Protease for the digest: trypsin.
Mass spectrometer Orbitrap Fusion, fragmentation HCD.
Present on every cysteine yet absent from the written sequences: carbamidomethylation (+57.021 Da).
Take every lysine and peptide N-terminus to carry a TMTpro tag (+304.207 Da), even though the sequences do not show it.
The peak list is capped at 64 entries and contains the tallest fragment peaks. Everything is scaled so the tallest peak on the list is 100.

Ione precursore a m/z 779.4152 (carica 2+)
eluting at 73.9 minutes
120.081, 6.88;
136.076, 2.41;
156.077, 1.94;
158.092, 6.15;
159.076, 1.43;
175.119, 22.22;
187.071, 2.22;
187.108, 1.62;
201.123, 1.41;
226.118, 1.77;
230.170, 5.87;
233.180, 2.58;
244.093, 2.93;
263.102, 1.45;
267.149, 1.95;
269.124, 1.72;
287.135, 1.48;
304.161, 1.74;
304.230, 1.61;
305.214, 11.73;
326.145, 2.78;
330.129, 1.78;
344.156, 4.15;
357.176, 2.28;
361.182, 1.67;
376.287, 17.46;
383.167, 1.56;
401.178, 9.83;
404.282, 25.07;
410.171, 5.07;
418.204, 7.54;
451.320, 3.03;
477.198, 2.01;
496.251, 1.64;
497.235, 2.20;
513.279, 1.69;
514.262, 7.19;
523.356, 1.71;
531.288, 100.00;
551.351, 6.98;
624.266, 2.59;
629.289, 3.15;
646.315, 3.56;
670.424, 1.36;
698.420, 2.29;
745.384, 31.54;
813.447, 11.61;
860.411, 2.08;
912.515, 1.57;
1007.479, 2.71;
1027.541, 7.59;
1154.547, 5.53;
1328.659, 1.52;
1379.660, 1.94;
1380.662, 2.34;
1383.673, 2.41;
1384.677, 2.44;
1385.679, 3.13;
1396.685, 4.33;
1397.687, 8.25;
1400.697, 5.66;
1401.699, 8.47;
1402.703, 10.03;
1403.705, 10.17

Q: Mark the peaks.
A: [(175.119, "y1 +R"), (304.161, "y2 +E"), (361.182, "y3 +G"), (418.204, "y4 +G"), (531.288, "y5 +I"), (646.315, "y6 +D"), (745.384, "y7 +V"), (860.411, "y8 +D"), (1007.479, "y9 +F"), (1154.547, "y10 +F"), (404.282, "b1 +V"), (551.351, "b2 +F"), (698.420, "b3 +F"), (813.447, "b4 +D"), (912.515, "b5 +V"), (1027.541, "b6 +D"), (158.092, "y1-NH3"), (287.135, "y2-NH3"), (344.156, "y3-NH3"), (401.178, "y4-NH3"), (513.279, "y5-H2O"), (514.262, "y5-NH3"), (629.289, "y6-NH3"), (376.287, "a1"), (523.356, "a2"), (670.424, "a3"), (159.076, "internal-GE-CO"), (187.071, "internal-GE"), (244.093, "internal-GGE"), (263.102, "internal-FD"), (330.129, "internal-DVD"), (357.176, "internal-IGGE"), (410.171, "internal-FFD"), (477.198, "internal-FDVD"), (120.081, "F immonium"), (305.214, "cleaved tag")]

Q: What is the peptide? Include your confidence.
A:
* VFFDVDIGGER - firm, 99%

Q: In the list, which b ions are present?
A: b1, b2, b3, b4, b5 and b6.